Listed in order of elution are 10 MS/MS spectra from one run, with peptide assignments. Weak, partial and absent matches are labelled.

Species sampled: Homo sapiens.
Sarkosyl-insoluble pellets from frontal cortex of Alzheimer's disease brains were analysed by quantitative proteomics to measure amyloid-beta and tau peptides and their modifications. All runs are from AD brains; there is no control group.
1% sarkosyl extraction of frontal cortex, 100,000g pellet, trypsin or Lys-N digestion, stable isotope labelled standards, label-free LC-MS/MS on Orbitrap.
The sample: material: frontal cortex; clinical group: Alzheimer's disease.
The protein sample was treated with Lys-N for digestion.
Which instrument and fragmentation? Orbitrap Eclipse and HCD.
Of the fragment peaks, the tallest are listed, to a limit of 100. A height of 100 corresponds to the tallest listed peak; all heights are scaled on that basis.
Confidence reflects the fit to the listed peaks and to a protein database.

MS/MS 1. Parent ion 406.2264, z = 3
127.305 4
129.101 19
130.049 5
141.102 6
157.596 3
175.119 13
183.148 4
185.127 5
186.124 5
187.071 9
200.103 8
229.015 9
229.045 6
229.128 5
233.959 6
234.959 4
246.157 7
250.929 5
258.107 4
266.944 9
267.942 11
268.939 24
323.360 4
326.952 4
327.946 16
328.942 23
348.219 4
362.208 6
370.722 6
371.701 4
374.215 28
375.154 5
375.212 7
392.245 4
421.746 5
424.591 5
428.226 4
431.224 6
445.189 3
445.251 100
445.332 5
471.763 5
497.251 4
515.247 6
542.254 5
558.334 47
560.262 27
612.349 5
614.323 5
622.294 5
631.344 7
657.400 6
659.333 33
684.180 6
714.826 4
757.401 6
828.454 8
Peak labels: 175.119 [y(1)] | 246.157 [y(2)] | 374.215 [y(3)] | 445.251 [y(4)] | 558.334 [y(5)] | 657.400 [y(6)] | 186.124 [b(1)] | 431.224 [b(4)] | 560.262 [b(5)] | 659.333 [b(6)] | 229.128 [y(2)-NH3] | 428.226 [y(4)-NH3] | 542.254 [b(5)-H2O] | 631.344 [a(6)] | 185.127 [int. IA] | 200.103 [int. AQ] | 375.154 [int. SSAE]
ID: [Carbamidomethyl]-KSSAEVIAQAR (confidence 0.35); or K[Carbamidomethyl]SSAEVIAQAR (confidence 0.30); or KSSAE[Carbamidomethyl]VIAQAR (confidence 0.05)
Same sequence; the site is what is uncertain.

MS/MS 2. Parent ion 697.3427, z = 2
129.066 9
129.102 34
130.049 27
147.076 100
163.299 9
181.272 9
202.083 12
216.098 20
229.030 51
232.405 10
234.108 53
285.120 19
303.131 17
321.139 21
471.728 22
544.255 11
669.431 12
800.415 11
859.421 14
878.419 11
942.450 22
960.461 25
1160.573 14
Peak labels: 147.076 [y(1)] | 234.108 [y(2)] | 321.139 [y(3)] | 859.421 [b(7)] | 960.461 [b(8)] | 1160.573 [b(10)] | 129.066 [y(1)-H2O] | 130.049 [y(1)-NH3] | 216.098 [y(2)-H2O] | 303.131 [y(3)-H2O] | 942.450 [b(8)-H2O] | 471.728 [b(8)-H2O^2+] | 202.083 [int. SN]
ID: KSNIEE[Carbamidomethyl]TTISSQ (confidence 0.15); or KSNIE[Carbamidomethyl]ETTISSQ (confidence 0.15)
Same sequence; the site is what is uncertain.

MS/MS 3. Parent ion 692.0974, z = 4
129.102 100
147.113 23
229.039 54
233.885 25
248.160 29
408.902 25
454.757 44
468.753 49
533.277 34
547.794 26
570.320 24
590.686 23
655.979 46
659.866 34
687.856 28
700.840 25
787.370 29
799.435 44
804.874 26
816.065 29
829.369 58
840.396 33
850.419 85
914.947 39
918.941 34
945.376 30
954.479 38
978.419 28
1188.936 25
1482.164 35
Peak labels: 147.113 [y(1)] | 248.160 [y(2)] | 850.419 [y(18)^2+] | 914.947 [y(19)^2+] | 655.979 [y(20)^3+] | 799.435 [b(8)] | 468.753 [b(9)^2+] | 533.277 [b(10)^2+] | 804.874 [b(17)^2+] | 840.396 [b(18)^2+] | 816.065 [b(25)^3+] | 129.102 [y(1)-H2O]
ID: KRSAGDALHEGGGGAEDALGPRDVEATK isolated at M+1 (confidence 0.90)
Modifications: none; Formula: C113H186N38O43; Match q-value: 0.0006; Protein's organism: Homo sapiens

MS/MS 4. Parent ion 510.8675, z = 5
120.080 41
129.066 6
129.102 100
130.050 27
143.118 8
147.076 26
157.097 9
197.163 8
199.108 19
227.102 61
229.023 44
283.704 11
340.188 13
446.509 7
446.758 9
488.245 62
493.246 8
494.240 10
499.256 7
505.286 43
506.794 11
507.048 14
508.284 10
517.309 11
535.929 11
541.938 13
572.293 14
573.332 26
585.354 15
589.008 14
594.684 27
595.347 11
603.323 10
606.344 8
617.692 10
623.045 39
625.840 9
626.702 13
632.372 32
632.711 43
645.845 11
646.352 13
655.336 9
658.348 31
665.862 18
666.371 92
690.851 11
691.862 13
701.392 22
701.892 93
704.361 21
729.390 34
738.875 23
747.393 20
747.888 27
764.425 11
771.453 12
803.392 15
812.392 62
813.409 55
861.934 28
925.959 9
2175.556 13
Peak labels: 488.245 [y(4)] | 658.348 [y(6)] | 729.390 [y(7)] | 572.293 [y(11)^2+] | 704.361 [b(12)^2+] | 747.888 [b(13)^2+] | 812.392 [b(14)^2+] | 541.938 [b(14)^3+] | 861.934 [b(15)^2+] | 738.875 [b(13)-H2O^2+] | 803.392 [b(14)-H2O^2+]
ID: KILRGQDHC[Carbamidomethyl]GIESEVVAGIPRTD (confidence 0.90)
Modifications: carbamidomethylation on C9; Formula: C107H180N34O36S; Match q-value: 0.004; Protein's organism: Homo sapiens

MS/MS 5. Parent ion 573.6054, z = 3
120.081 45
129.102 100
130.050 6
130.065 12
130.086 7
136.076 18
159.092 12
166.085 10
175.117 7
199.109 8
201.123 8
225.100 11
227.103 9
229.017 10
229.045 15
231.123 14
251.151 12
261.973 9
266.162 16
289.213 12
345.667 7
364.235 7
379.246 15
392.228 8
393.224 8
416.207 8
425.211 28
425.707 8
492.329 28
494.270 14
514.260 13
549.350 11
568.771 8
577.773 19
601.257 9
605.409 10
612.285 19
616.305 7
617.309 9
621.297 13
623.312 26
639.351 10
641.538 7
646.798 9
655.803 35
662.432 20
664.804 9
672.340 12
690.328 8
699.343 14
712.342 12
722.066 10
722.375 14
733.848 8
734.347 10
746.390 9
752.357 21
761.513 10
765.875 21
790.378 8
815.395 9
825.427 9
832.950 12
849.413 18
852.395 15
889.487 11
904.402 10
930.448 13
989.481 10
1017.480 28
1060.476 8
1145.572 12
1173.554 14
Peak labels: 175.117 [y(1)] | 393.224 [y(3)] | 494.270 [y(4)] | 623.312 [y(5)] | 752.357 [y(6)] | 849.413 [y(7)] | 425.211 [y(7)^2+] | 664.804 [y(12)^2+] | 734.347 [y(6)-H2O] | 416.207 [y(7)-H2O^2+] | 655.803 [y(12)-H2O^2+] | 227.103 [b(2)-NH3] | 621.297 [b(5)-H2O] | 852.395 [b(8)-H2O] | 120.081 [immonium F]
ID: KDFFTSGSPEETAFR (confidence 0.99)
Modifications: none; Formula: C77H111N19O26; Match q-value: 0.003; Protein's organism: Homo sapiens

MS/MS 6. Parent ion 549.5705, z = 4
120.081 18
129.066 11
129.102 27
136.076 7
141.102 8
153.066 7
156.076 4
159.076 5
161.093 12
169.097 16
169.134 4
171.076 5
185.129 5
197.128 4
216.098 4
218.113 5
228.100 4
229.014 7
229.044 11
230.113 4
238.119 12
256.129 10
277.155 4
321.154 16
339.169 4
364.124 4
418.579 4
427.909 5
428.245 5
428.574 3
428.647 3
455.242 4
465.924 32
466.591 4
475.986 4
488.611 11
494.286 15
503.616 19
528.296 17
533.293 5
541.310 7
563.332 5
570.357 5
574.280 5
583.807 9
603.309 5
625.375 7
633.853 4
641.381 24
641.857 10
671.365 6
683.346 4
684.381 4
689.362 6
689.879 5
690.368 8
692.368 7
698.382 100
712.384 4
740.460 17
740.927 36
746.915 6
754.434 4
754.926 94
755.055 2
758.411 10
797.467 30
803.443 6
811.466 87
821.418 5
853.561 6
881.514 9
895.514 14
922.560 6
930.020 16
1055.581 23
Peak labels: 758.411 [y(7)] | 1055.581 [y(10)] | 528.296 [y(10)^2+] | 671.365 [y(13)^2+] | 570.357 [b(6)] | 740.460 [b(8)] | 853.561 [b(9)] | 583.807 [y(11)-NH3^2+]
ID: KTGVLAAVLASQPSIPRSVGKD isolated at M+1 (confidence 0.60)

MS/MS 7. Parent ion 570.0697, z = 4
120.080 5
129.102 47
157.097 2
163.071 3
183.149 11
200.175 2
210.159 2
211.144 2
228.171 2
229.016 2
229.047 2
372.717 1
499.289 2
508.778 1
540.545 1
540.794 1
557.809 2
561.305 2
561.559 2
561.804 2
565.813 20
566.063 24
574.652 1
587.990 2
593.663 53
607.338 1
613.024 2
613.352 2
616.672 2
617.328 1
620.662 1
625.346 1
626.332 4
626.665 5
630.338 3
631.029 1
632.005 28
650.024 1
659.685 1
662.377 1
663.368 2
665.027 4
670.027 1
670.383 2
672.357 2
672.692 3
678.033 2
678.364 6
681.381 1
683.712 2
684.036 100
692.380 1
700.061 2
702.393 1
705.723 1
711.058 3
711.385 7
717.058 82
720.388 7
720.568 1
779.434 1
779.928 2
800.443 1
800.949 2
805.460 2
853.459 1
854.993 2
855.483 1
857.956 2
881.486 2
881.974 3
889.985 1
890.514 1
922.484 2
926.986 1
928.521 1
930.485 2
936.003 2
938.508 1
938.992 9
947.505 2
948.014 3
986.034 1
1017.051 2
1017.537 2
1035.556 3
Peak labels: 163.071 [y(2)] | 1035.556 [y(10)] | 681.381 [y(13)^2+] | 574.652 [y(16)^3+] | 889.985 [y(17)^2+] | 593.663 [y(17)^3+] | 947.505 [y(18)^2+] | 632.005 [y(18)^3+] | 665.027 [y(19)^3+] | 684.036 [y(20)^3+] | 717.058 [y(21)^3+] | 228.171 [b(2)] | 499.289 [b(5)] | 1017.537 [y(10)-H2O] | 779.434 [y(15)-NH3^2+] | 938.508 [y(18)-H2O^2+] | 938.992 [y(18)-NH3^2+] | 210.159 [b(2)-H2O] | 211.144 [b(2)-NH3] | 200.175 [a(2)] | 565.813 [precursor-NH3^4+] | 129.102 [int. VG-CO] | 157.097 [int. VG] | 120.080 [immonium F] | 566.063 [precursor-NH3^4+ M+1] | 948.014 [y(18)^2+ M+1]
ID: KVGVN[Deamidated]GFGRIGRLVTRAAFNSG (confidence 0.90)
Modifications: deamidation on N5; Formula: C100H165N33O28; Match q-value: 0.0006; Protein's organism: Homo sapiens

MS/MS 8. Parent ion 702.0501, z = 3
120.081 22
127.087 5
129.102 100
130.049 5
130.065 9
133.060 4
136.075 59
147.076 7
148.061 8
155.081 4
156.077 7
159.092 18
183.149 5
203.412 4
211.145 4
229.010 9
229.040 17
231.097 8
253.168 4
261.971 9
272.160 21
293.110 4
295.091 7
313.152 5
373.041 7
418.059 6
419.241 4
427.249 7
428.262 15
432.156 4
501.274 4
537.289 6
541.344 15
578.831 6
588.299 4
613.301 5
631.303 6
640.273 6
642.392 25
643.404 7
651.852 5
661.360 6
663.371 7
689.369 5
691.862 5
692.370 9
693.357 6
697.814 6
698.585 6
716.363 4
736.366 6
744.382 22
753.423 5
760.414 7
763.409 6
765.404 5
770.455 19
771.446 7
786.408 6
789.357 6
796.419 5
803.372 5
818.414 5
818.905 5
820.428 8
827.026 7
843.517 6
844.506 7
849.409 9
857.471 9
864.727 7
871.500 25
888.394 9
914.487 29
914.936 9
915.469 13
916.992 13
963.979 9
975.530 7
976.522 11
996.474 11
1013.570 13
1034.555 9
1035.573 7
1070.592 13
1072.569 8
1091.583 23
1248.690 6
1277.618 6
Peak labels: 272.160 [y(3)] | 428.262 [y(4)] | 541.344 [y(5)] | 642.392 [y(6)] | 770.455 [y(7)] | 871.500 [y(8)] | 1034.555 [y(9)] | 1091.583 [y(10)] | 631.303 [b(6)] | 744.382 [b(7)] | 857.471 [b(8)] | 914.487 [b(9)] | 1013.570 [b(10)] | 1070.592 [b(11)] | 916.992 [b(17)^2+] | 753.423 [y(7)-NH3] | 427.249 [y(8)-H2O^2+] | 537.289 [y(10)-H2O^2+] | 211.145 [b(2)-NH3] | 613.301 [b(6)-H2O] | 136.075 [immonium Y]
ID: KVNN[Deamidated]SSLIGVGYTQTLRPGV (confidence 0.50); or KVN[Deamidated]NSSLIGVGYTQTLRPGV (confidence 0.45)
Same sequence; the site is what is uncertain.
Protein's organism: Homo sapiens

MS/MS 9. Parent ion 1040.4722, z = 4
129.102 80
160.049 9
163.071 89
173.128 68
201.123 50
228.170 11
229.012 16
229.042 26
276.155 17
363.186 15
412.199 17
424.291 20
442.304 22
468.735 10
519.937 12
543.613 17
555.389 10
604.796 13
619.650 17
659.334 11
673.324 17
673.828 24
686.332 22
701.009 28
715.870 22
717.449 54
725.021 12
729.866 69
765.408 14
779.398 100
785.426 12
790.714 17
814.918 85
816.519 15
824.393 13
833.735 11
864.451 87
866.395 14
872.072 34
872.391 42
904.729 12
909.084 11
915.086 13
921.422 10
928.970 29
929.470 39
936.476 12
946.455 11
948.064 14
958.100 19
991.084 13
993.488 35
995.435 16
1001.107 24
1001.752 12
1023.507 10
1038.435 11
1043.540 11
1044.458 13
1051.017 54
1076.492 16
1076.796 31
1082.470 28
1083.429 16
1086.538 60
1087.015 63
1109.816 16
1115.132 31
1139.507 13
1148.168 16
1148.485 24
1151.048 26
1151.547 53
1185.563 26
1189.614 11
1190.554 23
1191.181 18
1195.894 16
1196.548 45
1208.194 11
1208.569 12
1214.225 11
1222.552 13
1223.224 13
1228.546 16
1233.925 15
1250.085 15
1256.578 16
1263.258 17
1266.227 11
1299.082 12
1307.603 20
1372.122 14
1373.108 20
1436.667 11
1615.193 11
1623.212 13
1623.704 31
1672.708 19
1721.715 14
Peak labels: 163.071 [y(2)] | 276.155 [y(3)] | 363.186 [y(4)] | 717.449 [y(7)] | 816.519 [y(8)] | 1189.614 [y(11)] | 686.332 [b(7)] | 412.199 [b(8)^2+] | 936.476 [b(9)] | 468.735 [b(9)^2+] | 1023.507 [b(10)] | 1208.569 [b(12)] | 604.796 [b(12)^2+] | 673.324 [b(13)^2+] | 729.866 [b(14)^2+] | 779.398 [b(15)^2+] | 519.937 [b(15)^3+] | 814.918 [b(16)^2+] | 543.613 [b(16)^3+] | 864.451 [b(17)^2+] | 928.970 [b(18)^2+] | 619.650 [b(18)^3+] | 993.488 [b(19)^2+] | 1051.017 [b(20)^2+] | 701.009 [b(20)^3+] | 1086.538 [b(21)^2+] | 1151.048 [b(22)^2+] | 1299.082 [b(24)^2+] | 866.395 [b(24)^3+] | 904.729 [b(25)^3+] | 1076.796 [b(29)^3+] | 1115.132 [b(30)^3+] | 1721.715 [b(31)^2+] | 1148.168 [b(31)^3+] | 1228.546 [b(33)^3+] | 1266.227 [b(34)^3+] | 1190.554 [b(12)-H2O] | 1185.563 [b(23)-H3PO4^2+] | 1250.085 [b(24)-H3PO4^2+] | 1307.603 [b(25)-H3PO4^2+] | 1372.122 [b(26)-H3PO4^2+] | 1436.667 [b(27)-H3PO4^2+] | 1623.212 [b(30)-H3PO4^2+] | 1672.708 [b(31)-H3PO4^2+] | 173.128 [int. IS-CO] | 201.123 [int. IS] | 228.170 [int. VK] | 442.304 [int. KLLS] | 673.828 [b(13)^2+ M+1] | 929.470 [b(18)^2+ M+1] | 1151.547 [b(22)^2+ M+1] | 1623.704 [b(30)-H3PO4^2+ M+1]
ID: KC[Carbamidomethyl]GSGPVHISGQHLVAVEEDAES[Phospho]EDEEEEDVKLLSISG (confidence 0.95)
Modifications: carbamidomethylation on C2 and phosphorylation on S23; Formula: C170H273N46O71PS; Protein's organism: Homo sapiens

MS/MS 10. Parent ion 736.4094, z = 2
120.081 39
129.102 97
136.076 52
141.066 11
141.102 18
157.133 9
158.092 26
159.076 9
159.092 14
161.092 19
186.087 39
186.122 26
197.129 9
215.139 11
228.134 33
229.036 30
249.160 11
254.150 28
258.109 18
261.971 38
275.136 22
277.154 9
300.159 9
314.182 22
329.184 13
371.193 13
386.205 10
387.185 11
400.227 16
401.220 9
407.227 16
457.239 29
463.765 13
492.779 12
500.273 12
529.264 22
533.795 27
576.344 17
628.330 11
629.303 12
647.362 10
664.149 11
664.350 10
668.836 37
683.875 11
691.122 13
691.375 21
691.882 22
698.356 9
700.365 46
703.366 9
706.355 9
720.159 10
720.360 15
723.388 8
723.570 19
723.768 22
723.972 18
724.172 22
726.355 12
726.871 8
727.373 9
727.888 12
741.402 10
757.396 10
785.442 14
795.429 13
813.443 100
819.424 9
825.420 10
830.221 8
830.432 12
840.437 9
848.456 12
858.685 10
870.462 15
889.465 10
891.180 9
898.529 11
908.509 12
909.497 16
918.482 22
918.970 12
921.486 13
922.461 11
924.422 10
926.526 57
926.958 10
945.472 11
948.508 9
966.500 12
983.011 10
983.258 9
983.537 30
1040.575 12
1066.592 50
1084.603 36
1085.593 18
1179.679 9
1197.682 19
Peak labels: 161.092 [y(2)] | 275.136 [y(3)] | 186.122 [b(1)] | 314.182 [b(2)] | 401.220 [b(3)] | 700.365 [b(6)] | 813.443 [b(7)] | 407.227 [b(7)^2+] | 926.526 [b(8)] | 463.765 [b(8)^2+] | 983.537 [b(9)] | 1084.603 [b(10)] | 1197.682 [b(11)] | 691.882 [b(13)^2+] | 258.109 [y(3)-NH3] | 371.193 [y(4)-NH3] | 529.264 [y(6)-NH3] | 795.429 [b(7)-H2O] | 908.509 [b(8)-H2O] | 909.497 [b(8)-NH3] | 1066.592 [b(10)-H2O] | 533.795 [b(10)-H2O^2+] | 1179.679 [b(11)-H2O] | 647.362 [b(12)-H2O^2+] | 898.529 [a(8)] | 727.888 [precursor-NH3^2+] | 329.184 [int. QSL] | 386.205 [int. QSLG] | 387.185 [int. SLGE]
ID: [Carbamidomethyl]-KQSLGELIGTLNAA (confidence 0.50); or K[Carbamidomethyl]QSLGELIGTLNAA (confidence 0.25)
Same sequence; the site is what is uncertain.